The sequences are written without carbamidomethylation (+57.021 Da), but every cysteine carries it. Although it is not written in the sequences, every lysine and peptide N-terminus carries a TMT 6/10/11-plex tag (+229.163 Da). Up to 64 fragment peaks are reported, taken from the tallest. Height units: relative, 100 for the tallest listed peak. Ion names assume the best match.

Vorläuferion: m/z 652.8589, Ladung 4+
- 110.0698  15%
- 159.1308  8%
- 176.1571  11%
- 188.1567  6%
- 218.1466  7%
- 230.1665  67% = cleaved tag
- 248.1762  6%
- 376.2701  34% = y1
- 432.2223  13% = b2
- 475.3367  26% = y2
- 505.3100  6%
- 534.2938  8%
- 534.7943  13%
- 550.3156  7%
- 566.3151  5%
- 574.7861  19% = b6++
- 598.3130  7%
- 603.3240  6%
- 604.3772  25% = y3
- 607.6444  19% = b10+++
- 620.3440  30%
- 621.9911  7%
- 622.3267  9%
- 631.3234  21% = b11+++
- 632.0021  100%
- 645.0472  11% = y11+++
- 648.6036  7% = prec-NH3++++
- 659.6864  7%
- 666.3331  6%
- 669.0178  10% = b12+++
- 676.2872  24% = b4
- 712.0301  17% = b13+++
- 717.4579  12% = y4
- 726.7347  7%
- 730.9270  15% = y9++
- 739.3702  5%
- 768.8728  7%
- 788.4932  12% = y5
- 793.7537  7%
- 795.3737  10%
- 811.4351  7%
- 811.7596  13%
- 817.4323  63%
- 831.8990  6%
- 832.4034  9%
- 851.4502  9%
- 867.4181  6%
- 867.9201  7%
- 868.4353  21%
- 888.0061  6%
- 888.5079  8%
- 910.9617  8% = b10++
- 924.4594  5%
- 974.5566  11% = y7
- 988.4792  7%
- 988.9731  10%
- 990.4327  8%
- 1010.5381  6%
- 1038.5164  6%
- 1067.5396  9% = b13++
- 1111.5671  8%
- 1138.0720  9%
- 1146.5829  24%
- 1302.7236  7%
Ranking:
1. SDEDKDKEGEALEVK, 99%
Formula: C101[13C]16H194N22[15N]4O39
Calculated monoisotopic mass: 2607.4415 Da
Precursor mass error: -13.4 ppm
Explained intensity: 40%
Backbone bonds with an ion: 9 of 14
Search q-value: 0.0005
Measured neutral mass: 2607.406 Da
Residues whose order the peaks leave open: S1-D2, E3-D4, K5-D6, K7-E8, G9-E10

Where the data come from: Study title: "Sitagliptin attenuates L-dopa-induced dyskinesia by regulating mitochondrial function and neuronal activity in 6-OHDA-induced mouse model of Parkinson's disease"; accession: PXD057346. The sample was prepared from Mus musculus. Conditions of this sample: run type: fraction series; material: striatum; mixed conditions: vehicle + L-dopa and sitagliptin + L-dopa; fraction: fraction 01. The peptides come from proteins digested with trypsin. Fragmentation: HCD; instrument: Orbitrap Exploris 240.